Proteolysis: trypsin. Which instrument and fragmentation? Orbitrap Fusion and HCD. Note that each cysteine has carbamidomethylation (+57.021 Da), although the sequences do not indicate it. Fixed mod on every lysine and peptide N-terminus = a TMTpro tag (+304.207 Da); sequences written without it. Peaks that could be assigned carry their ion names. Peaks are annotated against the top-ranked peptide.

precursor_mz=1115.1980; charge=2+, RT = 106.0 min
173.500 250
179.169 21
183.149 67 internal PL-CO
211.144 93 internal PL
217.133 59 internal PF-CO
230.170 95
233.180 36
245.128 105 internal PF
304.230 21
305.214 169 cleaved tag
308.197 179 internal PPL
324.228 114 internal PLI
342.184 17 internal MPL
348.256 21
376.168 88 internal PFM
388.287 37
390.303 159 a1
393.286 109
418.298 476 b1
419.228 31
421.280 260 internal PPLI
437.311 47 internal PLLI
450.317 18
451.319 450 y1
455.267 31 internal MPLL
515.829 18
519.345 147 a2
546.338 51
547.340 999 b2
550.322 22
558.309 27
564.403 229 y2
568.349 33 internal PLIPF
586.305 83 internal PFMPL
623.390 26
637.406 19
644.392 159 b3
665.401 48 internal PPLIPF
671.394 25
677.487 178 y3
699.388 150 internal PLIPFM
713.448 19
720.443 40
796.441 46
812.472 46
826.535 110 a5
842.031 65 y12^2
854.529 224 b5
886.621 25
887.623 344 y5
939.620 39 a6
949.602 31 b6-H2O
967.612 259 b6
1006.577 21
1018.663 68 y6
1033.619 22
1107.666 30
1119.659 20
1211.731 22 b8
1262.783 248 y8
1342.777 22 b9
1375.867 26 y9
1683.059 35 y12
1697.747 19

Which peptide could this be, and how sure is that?
LEPPLIPFMPLLIK
Confidence: high, 99%
Competing matches: none in contention

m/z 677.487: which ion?
The m/z 677.487 peak is y3, meaning the last 3 residues (LIK), charge 1+.

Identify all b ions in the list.
b1, b2, b3, b5, b6, b8 and b9.

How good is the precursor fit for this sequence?
The error is -2.4 ppm relative to the theoretical m/z of 1115.2007.

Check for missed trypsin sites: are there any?
The peptide contains none.